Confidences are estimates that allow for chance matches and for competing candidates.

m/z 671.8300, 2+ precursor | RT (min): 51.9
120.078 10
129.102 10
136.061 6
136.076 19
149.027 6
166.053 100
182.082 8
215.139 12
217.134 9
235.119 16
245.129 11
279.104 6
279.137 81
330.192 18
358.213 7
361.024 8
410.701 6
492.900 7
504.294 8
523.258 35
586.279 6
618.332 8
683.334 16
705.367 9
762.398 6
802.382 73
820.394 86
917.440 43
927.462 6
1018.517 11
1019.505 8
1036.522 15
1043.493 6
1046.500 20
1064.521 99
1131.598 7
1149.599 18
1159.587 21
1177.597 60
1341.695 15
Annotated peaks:
y1 +M[+15.9949]	166.053
y2 +L	279.137
y4 +PF	523.258
b2 +HP	235.119
b5 +LGV	504.294
b6 +N	618.332
b7 +S	705.367
b8 +D	820.394
b8^2	410.701
b9 +P	917.440
b10 +F	1064.521
b11 +L	1177.597
y2-CH4SO	215.139
b3-H2O	330.192
b8-H2O	802.382
b10-H2O	1046.500
b11-H2O	1159.587
a10	1036.522
a11	1149.599
int(PF-CO)	217.134
int(PF)	245.129
int(PFL)	358.213
Possible identities:
1. HPLGVNSDPFLM[+15.9949]: 0.99
Modifications: oxidation on M12
Formula: C60H91N15O18S
Precursor error: +5.0 ppm
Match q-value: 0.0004
Organism: Homo sapiens
Measured neutral mass: 1341.645 Da
Residues the ladder does not order: H1-P2, L3-V5

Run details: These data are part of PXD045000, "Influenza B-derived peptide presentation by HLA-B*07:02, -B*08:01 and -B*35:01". The sample was taken from Homo sapiens. Conditions of this sample: strain: C1R.B*35:01; material: B-lymphoblastoid cells; genotype: transfected with HLA-B*35:01; treatment: uninfected; extract: HLA class I peptides immunopurified with W6/32 antibody; fraction: pool 9. Proteolytic digestion was not part of the sample preparation. Run on Q Exactive.